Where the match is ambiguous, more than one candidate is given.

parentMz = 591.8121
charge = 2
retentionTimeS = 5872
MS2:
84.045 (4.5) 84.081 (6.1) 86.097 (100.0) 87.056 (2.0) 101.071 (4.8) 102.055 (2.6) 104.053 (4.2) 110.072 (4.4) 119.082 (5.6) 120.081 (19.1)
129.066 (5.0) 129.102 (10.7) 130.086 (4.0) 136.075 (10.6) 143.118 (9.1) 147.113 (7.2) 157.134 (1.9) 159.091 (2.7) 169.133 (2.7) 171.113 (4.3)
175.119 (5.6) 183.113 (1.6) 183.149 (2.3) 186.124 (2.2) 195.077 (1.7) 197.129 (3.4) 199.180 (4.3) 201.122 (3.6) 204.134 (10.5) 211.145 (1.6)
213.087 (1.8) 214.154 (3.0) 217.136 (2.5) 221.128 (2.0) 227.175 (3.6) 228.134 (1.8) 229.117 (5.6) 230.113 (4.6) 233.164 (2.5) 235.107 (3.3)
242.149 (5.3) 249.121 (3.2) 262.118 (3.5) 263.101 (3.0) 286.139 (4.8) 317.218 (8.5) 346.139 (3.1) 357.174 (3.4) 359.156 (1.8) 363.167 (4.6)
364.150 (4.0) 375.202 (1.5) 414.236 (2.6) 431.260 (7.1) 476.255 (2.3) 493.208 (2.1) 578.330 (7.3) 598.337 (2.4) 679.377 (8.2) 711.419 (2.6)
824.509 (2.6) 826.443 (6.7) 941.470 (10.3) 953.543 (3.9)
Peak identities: 147.113: y1, 204.134: y2, 317.218: y3, 431.260: y4, 578.330: y5, 679.377: y6, 826.443: y7, 941.470: y8, 129.066: b2, 242.149: b3, 357.174: b4, 129.102: y1-H2O, 130.086: y1-NH3, 186.124: y2-H2O, 414.236: y4-NH3, 101.071: a2, 214.154: a3, 143.118: GI-CO internal, 171.113: GI internal, 201.122: ID-CO internal, 221.128: FT-CO internal, 228.134: NL internal, 229.117: ID internal, 235.107: DF-CO internal, 249.121: FT internal, 262.118: FN internal, 263.101: DF internal, 286.139: GID internal, 346.139: DFT-H2O internal, 363.167: TFN internal, 364.150: DFT internal, 375.202: FNL internal, 84.081: imm(K-NH3), 86.097: imm(L/I), 87.056: imm(N), 120.081: imm(F)
Best candidate: AGIDFTFNLGK
Conf.: very high
PTMs: none
Chemical formula: C55H83N13O16
Error: +1.3 ppm
Share of listed intensity explained: 76%
Backbone bonds with an ion: 9 of 10
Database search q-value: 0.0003
Precursor neutral mass: 1181.610 Da
Apparently also in the isolation window: TQEILYFLR, charge 2, m/z 591.83; its peaks: 175.119: y1, 230.113: b2, 359.156: b3, 598.337: y4, 711.419: y5, 953.543: y7

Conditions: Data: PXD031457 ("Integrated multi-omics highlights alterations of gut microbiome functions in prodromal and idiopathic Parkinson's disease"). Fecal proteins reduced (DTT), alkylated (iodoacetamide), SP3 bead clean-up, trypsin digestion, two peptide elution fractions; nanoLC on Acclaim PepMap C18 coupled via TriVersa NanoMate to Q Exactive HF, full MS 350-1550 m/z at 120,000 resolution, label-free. Recorded for this sample: organism: human gut metagenome; material: feces. Proteolytic enzyme: trypsin. Instrument | Q Exactive HF.